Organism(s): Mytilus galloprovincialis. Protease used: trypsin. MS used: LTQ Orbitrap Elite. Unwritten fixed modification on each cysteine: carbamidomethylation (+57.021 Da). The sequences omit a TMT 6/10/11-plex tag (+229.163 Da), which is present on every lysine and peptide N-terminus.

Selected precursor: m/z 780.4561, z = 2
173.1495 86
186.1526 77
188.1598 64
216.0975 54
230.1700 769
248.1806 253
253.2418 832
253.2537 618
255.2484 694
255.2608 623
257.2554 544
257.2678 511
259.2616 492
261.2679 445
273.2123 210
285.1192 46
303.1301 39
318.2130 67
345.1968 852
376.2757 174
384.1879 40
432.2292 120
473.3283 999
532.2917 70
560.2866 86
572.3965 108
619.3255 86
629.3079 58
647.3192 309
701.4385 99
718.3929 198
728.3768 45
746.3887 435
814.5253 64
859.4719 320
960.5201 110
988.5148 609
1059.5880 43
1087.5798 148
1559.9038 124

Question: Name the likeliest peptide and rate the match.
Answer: N[+0.9840]SQSVIEVPK (confidence 0.99)

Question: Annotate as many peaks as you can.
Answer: y1 (376.28) | y2 (473.33) | y3 (572.40) | y4 (701.44) | y5 (814.53) | b1 (345.20) | b2 (432.23) | b3 (560.29) | b4 (647.32) | b5 (746.39) | b6 (859.47) | b7 (988.51) | b8 (1087.58) | b4-H2O (629.31) | b5-H2O (728.38) | a3 (532.29) | a4 (619.33) | a5 (718.39) | a7 (960.52) | a8 (1059.59) | precursor (1559.90) | internal-SQS-H2O (285.12) | internal-SQS (303.13) | intact tag (230.17)